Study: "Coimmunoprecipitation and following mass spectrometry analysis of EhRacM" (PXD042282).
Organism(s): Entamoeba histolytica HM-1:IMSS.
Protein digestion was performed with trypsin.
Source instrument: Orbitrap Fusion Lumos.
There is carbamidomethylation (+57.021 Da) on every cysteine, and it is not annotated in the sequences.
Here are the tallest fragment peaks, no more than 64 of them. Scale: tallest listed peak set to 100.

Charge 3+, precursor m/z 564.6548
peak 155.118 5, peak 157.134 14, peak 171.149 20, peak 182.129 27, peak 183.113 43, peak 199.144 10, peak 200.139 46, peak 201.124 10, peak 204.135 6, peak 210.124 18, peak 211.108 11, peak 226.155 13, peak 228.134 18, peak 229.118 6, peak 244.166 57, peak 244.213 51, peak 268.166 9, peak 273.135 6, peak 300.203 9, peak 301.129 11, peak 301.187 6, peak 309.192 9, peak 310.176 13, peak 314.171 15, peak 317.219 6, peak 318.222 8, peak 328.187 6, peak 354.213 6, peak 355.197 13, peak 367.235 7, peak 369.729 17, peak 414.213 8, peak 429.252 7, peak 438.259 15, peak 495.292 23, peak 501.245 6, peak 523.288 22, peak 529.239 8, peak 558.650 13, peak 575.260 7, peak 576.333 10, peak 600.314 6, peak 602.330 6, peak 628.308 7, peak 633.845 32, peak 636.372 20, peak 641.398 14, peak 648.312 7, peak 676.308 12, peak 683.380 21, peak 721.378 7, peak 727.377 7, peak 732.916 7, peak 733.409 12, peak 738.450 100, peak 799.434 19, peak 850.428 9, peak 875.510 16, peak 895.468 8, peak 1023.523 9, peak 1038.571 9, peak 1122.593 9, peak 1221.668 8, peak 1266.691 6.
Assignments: 244.166 y2 +PK | 641.398 y6 | 738.450 y7 +P | 369.729 y7^2+ | 875.510 y8 +H | 438.259 y8^2+ | 1038.571 y9 +Y | 576.333 y10^2+ +I | 1266.691 y11 +D | 633.845 y11^2+ | 683.380 y12^2+ +V | 732.916 y13^2+ +V | 228.134 b2 +QV | 1221.668 b11 | 226.155 y2-H2O | 354.213 y3-H2O | 355.197 y3-NH3 | 210.124 b2-H2O | 211.108 b2-NH3 | 309.192 b3-H2O | 310.176 b3-NH3 | 523.288 b5-H2O | 636.372 b6-H2O | 799.434 b7-H2O | 602.330 b11-H2O^2+ | 200.139 a2 | 558.650 prec-H2O^3+ | 171.149 int(VV-CO) | 199.144 int(VV) | 201.124 int(DI-CO) | 229.118 int(DI) | 268.166 int(PGI) | 273.135 int(YH-CO) | 301.129 int(YH) | 314.171 int(VVD) | 328.187 int(VDI) | 367.235 int(PGIV) | 414.213 int(IYH) | 495.292 int(PGIVQ) | 529.239 int(DIYH)
Best hit: QVVVDIYHPGIVQPK
Confidence in the match: 99%
Formula: C79H126N20O21
Calculated mass: 1690.9406 Da
Precursor error: +1.1 ppm
Share of listed intensity explained: 70%
Neutral mass: 1690.943 Da
Residues the ladder does not order: Q1-V2, G10-I11, V12-Q13, P14-K15